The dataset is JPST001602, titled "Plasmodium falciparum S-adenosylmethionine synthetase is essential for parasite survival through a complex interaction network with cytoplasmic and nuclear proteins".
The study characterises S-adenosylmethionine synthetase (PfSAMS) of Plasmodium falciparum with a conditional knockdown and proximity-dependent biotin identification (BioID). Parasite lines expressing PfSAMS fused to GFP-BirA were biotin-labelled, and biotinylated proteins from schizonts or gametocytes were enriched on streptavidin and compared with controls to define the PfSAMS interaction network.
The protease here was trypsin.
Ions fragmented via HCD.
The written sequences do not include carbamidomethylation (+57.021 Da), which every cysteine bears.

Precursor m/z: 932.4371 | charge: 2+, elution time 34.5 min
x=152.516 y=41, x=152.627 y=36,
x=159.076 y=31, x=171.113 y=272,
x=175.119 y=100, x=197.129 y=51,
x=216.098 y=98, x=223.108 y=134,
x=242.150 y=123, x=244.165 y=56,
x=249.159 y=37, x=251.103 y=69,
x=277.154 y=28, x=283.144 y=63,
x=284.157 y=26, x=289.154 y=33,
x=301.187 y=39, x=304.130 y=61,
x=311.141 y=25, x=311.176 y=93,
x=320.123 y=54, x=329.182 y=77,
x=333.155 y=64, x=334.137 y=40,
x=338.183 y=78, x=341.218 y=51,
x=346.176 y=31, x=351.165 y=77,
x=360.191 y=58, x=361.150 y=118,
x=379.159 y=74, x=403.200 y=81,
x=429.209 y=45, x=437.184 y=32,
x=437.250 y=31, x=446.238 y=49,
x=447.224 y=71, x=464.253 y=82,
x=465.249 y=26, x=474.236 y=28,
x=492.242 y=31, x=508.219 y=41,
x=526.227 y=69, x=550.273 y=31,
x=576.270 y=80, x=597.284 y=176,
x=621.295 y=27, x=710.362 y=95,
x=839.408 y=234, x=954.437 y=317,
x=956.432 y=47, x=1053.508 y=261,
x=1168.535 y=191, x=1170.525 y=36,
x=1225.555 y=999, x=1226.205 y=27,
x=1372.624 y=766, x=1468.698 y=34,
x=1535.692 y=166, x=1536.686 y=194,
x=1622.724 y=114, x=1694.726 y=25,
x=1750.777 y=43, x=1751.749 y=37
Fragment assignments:
y10: 1225.555
y11: 1372.624
y7: 954.437
b2: 171.113
y8: 1053.508
y6: 839.408
y12 M+1: 1536.686
y9: 1168.535
y4: 597.284
y12: 1535.692
int(SY-CO): 223.108
b3: 242.150
y13: 1622.724
y1: 175.119
int(GAS): 216.098
y5: 710.362
b4-H2O: 311.176
a5: 464.253
y2: 338.183
b4: 329.182
int(GASY): 379.159
int(SY): 251.103
int(YF-CO): 283.144
int(FGD): 320.123
y15: 1750.777
a4: 301.187
int(AS): 159.076
b5: 492.242
y3: 437.250
b5-H2O: 474.236
int(YF): 311.141
Best candidate: IGASYFGDVDEICVYR
Est. probability: 99%
Competing matches: none
PTMs: only the fixed ones; Formula: C83H122N20O27S; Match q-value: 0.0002